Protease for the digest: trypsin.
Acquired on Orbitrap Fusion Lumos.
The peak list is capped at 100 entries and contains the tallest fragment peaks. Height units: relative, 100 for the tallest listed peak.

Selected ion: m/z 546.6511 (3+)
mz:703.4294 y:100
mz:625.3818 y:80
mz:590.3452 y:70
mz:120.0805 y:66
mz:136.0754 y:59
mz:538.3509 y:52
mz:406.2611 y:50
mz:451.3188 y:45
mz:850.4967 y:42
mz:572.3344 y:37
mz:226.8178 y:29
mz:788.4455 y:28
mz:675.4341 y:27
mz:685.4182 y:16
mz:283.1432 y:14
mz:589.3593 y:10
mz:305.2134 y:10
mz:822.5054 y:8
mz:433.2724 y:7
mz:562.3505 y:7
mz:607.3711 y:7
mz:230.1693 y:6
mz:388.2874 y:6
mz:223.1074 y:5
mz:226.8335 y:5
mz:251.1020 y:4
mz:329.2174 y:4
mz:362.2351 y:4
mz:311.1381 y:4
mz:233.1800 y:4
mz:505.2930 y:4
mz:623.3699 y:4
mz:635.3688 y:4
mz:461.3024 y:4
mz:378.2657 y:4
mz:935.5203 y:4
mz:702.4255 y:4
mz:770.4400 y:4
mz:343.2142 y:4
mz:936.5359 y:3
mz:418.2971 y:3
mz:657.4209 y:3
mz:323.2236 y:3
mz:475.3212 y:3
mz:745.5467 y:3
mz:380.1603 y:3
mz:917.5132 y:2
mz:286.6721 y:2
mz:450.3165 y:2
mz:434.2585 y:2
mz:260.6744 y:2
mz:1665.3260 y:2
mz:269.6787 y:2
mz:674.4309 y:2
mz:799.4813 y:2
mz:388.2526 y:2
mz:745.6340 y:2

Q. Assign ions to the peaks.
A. {"703.43": "b4", "625.38": "y3", "590.35": "b3", "120.08": "imm. F", "136.08": "imm. Y", "538.35": "y2", "406.26": "b1", "451.32": "y1", "850.50": "b5", "572.33": "b3-H2O", "788.45": "y4", "675.43": "a4", "685.42": "b4-H2O", "283.14": "int. FY-CO", "305.21": "whole tag", "822.51": "a5", "562.35": "a3", "607.37": "y3-H2O", "223.11": "int. YS-CO", "251.10": "int. YS", "311.14": "int. FY", "378.27": "a1", "935.52": "y5", "770.44": "y4-H2O", "475.32": "a2", "260.67": "y2-H2O²⁺", "269.68": "y2²⁺"}

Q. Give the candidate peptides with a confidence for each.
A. [TMTpro]-TPSIFYSSK[TMTpro]
How sure: high

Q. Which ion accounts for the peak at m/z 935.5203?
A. m/z 935.5203 represents y5, namely the last 5 residues (FYSSK), charge 1+.